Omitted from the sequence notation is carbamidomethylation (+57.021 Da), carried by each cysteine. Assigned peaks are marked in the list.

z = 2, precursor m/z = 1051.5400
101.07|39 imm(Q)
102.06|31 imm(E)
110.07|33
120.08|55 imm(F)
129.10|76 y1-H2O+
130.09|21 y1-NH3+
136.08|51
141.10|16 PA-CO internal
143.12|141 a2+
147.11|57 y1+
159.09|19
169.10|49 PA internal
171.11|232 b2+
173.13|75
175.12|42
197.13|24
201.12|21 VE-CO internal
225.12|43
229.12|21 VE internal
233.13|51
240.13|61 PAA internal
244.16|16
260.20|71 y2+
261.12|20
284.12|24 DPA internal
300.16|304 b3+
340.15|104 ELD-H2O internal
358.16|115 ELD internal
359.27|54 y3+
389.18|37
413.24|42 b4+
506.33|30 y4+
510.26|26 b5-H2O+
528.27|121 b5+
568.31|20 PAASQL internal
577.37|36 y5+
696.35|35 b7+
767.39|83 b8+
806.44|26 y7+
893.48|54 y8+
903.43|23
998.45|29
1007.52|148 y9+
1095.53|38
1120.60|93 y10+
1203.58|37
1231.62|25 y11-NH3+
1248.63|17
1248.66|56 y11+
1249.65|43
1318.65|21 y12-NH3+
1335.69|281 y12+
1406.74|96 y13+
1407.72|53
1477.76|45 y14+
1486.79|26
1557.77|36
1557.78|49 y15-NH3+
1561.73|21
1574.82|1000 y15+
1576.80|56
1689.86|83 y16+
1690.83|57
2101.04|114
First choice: AVELDPAASQLNSNDAFVLK
Probability: 99%
Competing matches: none
Mods: none; Monoisotopic mass: 2101.0691 Da; Explained intensity: 80%; Cleavages seen: 17 of 19; Protein's organism: Gallus gallus; Precursor neutral mass: 2101.065 Da; Order not shown by the fragments: A1-V2, N14-D15

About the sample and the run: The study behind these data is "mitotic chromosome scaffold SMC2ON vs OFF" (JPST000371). The biological source of the sample is Gallus gallus. Recorded for this sample: material: mitotic chromosome scaffold; silac mix: SMC2 on versus SMC2 off. The proteins had been digested by trypsin. The mass spectrometer was LTQ Orbitrap Velos.